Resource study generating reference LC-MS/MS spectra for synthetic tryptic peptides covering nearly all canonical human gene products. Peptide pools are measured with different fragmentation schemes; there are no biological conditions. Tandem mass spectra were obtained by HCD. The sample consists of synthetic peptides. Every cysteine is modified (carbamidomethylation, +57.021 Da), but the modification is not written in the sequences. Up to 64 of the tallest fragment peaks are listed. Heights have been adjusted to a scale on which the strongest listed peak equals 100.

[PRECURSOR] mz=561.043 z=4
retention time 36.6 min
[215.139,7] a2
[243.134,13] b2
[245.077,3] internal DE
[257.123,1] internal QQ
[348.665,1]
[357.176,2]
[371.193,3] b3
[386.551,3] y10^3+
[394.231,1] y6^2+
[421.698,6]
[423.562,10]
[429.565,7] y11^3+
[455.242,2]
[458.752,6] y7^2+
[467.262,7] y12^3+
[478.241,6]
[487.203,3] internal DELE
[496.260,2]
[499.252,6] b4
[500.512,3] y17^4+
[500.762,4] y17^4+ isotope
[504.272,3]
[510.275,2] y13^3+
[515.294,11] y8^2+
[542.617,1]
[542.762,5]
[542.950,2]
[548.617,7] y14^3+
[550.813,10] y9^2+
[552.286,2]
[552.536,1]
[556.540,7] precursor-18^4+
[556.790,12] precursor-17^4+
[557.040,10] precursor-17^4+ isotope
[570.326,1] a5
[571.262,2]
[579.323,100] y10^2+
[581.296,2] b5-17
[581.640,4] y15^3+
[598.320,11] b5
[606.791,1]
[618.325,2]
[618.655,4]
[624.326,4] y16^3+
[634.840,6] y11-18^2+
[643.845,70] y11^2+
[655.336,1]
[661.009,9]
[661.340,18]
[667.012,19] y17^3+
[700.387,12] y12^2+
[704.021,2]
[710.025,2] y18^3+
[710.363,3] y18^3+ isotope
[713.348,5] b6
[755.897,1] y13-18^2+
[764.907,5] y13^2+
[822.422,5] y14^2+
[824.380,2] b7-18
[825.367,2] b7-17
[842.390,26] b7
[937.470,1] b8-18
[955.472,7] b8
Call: LEQQVDELEGALEQERKAR (confidence 0.99)
Mods: none | Monoisotopic mass: 2240.1397 Da | Matched intensity: 83% | Observed mass: 2240.143 Da